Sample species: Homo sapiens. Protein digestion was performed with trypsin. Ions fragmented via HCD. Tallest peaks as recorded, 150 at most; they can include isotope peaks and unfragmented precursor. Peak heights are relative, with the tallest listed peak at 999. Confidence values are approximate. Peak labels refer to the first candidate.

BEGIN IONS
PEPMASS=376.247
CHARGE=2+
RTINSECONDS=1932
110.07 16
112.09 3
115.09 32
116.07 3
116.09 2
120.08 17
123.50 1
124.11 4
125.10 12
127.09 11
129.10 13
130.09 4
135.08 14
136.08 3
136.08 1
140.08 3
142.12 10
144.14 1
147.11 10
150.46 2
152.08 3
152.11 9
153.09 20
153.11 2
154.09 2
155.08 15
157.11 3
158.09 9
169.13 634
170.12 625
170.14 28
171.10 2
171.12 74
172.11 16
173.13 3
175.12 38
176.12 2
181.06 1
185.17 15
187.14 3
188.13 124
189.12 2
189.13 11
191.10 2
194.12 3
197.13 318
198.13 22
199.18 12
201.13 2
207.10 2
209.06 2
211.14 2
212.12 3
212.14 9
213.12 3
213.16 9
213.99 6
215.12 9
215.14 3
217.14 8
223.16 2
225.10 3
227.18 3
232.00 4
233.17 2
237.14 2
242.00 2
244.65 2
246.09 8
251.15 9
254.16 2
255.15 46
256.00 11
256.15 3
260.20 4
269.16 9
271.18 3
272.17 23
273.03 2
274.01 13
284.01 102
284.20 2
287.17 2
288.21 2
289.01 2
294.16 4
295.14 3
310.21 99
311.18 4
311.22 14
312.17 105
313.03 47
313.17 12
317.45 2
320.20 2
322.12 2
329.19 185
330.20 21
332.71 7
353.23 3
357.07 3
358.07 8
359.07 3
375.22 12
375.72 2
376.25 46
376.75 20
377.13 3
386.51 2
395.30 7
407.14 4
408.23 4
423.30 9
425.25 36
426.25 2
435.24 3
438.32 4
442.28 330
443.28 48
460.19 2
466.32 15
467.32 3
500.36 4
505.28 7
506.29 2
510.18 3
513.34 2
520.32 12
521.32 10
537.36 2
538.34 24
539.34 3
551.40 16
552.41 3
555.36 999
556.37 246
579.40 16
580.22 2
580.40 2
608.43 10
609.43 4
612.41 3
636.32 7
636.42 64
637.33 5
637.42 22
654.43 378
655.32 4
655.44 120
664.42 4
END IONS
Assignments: 555.36 y(5)+, 169.13 a(2)+, 654.43 y(6)+, 442.28 y(4)+, 197.13 b(2)+, 556.37 y(5)+ 13C, 329.19 y(3)+, 655.44 y(6)+ 13C, 312.17 y(3)-NH3+, 310.21 b(3)+, 443.28 y(4)+ 13C, 255.15 y(2)-NH3+, 376.25 prec++, 175.12 y(1)+, 425.25 y(4)-NH3+, 170.14 a(2)+ 13C, 538.34 y(5)-NH3+, 272.17 y(2)+, 198.13 b(2)+ 13C, 330.20 y(3)+ 13C, 376.75 prec++ 13C, 155.08 int(GP), 185.17 int(VL-CO), 311.22 b(3)+ 13C, 313.17 y(3)-NH3+ 13C, 199.18 int(LL-CO), 127.09 int(GP-CO), 213.16 int(VL), 158.09 y(1)-NH3+, 423.30 b(4)+, 395.30 a(4)+, 311.18 y(3)-H2O+, 227.18 int(LL), 256.15 y(2)-NH3+ 13C, 157.11 y(1)-H2O+, 112.09 imm. R-NH3, 254.16 y(2)-H2O+, 426.25 y(4)-NH3+ 13C, 284.20 int(LLG), 176.12 y(1)+ 13C
Proposed peptide: PVLLGPR [near certain, 99%]
Modified residues: none | Monoisotopic mass: 750.4752 Da | Bonds covered: 6 of 6 | Neutral mass: 750.479 Da | Order taken from the database: none